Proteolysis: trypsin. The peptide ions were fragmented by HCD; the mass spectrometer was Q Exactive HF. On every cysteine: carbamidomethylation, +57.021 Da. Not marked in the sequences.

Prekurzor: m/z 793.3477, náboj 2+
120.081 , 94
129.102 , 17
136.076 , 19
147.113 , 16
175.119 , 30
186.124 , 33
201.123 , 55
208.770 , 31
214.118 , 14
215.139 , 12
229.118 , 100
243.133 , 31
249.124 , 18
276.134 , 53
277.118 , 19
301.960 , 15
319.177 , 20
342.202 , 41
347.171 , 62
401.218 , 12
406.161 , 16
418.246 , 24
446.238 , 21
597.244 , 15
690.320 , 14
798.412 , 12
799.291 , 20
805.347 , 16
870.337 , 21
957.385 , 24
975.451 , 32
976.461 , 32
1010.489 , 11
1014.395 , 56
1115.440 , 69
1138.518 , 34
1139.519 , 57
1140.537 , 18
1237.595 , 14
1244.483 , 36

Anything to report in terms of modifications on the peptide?
Negative.

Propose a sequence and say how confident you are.
DLLETGSASDCFDR, probability 99%

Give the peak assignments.
y1 +R at 175.119, y4 +CFD at 597.244, y7 +ASD at 870.337, y9 +GS at 1014.395, y10 +T at 1115.440, y11 +E at 1244.483, b2 +DL at 229.118, b3 +L at 342.202, a2 at 201.123, internal LE-CO at 215.139, internal LE at 243.133, imm F at 120.081
Likely interfering peptide: AGFAVYGIDYEGHGK/2 at m/z 792.38, with y1 at 147.113, b3 at 276.134, b4 at 347.171, b5 at 446.238, y6 at 690.320, y7 at 805.347, y9 at 975.451, y10 at 1138.518